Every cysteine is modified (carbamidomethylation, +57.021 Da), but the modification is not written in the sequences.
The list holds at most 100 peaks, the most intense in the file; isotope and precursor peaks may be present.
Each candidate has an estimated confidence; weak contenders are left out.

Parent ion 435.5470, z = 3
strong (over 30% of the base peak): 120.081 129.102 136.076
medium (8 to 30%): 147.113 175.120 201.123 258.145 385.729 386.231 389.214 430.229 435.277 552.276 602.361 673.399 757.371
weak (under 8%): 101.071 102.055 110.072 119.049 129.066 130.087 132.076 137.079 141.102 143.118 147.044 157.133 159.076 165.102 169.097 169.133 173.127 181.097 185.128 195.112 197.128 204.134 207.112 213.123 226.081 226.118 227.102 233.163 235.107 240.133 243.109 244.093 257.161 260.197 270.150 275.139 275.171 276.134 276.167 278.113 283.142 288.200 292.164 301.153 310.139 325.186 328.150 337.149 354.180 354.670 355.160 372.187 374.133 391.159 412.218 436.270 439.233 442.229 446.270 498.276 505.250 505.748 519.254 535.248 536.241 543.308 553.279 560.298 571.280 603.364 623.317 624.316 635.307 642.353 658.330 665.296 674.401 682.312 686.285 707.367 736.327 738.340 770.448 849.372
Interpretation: YKFQDAYNQK (0.99)
Modifications: none | Formula: C60H85N15O18 | Theoretical neutral mass: 1303.6197 Da | Error: -0.4 ppm | Bonds covered: 9 of 9 | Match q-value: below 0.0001 | Observed mass: 1303.619 Da | Order not shown by the fragments: none
Fragment ions:
- 136.076: imm(Y)
- 129.102: y1-H2O
- 120.081: imm(F)
- 552.276: y4
- 389.214: y3
- 147.113: y1
- 258.145: y2-NH3
- 130.087: y1-NH3
- 101.071: imm(Q)
- 623.317: y5
- 257.161: y2-H2O
- 275.171: y2
- 372.187: y3-NH3
- 738.340: y6
- 292.164: b2
- 137.079: imm(Y) 13C
- 682.312: b5
- 736.327: b6-NH3
- 571.280: y9 2+
- 439.233: b3
- 391.159: FQD internal
- 195.112: y3 2+
- 849.372: y7-NH3
- 535.248: y4-NH3
- 624.316: y5 13C
- 275.139: b2-NH3
- 553.279: y4 13C
- 519.254: KFQD internal
- 665.296: b5-NH3

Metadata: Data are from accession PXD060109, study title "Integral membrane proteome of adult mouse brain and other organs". Sample origin: Mus musculus. Enzymatic digestion was performed using trypsin.